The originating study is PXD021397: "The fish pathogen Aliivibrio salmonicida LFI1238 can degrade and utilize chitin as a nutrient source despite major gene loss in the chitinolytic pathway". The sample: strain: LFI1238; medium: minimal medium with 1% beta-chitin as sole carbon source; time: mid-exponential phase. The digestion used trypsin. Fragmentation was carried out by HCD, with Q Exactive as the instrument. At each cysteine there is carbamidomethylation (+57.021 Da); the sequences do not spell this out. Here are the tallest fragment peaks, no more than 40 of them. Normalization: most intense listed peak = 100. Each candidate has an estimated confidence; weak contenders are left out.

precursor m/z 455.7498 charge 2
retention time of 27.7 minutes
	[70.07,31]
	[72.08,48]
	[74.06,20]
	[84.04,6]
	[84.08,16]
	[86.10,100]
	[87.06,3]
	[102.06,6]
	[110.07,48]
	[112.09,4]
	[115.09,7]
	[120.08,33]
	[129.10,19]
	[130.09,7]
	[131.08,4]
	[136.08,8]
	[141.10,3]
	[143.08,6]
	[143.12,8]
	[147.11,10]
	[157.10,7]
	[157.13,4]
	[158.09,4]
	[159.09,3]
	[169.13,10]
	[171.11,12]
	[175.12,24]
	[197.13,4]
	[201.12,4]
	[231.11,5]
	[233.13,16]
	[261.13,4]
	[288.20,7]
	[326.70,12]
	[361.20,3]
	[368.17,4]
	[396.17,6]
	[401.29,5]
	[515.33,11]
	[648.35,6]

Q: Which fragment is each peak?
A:
mz,ion
175.12,y1
288.20,y2
401.29,y3
515.33,y4
326.70,y5(2+)
396.17,b3
158.09,y1-17
84.04,a1
231.11,a2
368.17,a3
86.10,immonium L/I
87.06,immonium N
110.07,immonium H
112.09,immonium R-17
120.08,immonium F

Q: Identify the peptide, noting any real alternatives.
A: (-17.03)-QFHNILR, very high, 99%

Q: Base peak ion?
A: m/z 86.10 is assigned as immonium L/I, that is, the immonium ion of leucine or isoleucine.

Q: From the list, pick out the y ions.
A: y1, y2, y3, y4 and y5.